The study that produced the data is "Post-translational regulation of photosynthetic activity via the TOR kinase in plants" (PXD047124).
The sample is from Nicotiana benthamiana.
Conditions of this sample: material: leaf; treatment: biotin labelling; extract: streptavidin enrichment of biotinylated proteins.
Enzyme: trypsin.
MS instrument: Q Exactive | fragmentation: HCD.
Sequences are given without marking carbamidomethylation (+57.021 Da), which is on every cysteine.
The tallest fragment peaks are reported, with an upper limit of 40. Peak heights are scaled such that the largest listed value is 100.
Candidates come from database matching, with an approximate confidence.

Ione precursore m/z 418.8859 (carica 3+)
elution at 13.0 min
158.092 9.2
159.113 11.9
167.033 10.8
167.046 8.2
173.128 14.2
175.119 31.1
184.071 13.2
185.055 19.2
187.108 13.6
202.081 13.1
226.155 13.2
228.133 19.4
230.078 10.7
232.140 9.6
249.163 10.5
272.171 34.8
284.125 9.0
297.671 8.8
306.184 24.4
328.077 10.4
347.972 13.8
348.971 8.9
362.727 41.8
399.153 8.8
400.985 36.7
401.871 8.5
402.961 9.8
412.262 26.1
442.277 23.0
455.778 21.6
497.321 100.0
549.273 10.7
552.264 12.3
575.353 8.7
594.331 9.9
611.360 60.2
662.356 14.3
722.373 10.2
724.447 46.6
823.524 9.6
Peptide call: NDDSVINPKPR [very strong, 99%]
Modifications: none
Calculated mass: 1253.6364 Da
Precursor error: -0.4 ppm
Intensity explained: 68%
Backbone bonds with an ion: 8 of 10
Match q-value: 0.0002
Precursor neutral mass: 1253.636 Da
Order taken from the database: N1-D2, P8-K9
Matched peaks:
m/z 158.09: y1-NH3
m/z 159.11: internal-SV-CO
m/z 175.12: y1
m/z 187.11: internal-SV
m/z 202.08: a2
m/z 226.16: internal-PK
m/z 228.13: internal-IN
m/z 230.08: b2
m/z 249.16: y4++
m/z 272.17: y2
m/z 297.67: y5-NH3++
m/z 306.18: y5++
m/z 328.08: b3-NH3
m/z 362.73: y6++
m/z 412.26: y7++
m/z 455.78: y8++
m/z 497.32: y4
m/z 594.33: y5-NH3
m/z 611.36: y5
m/z 724.45: y6
m/z 823.52: y7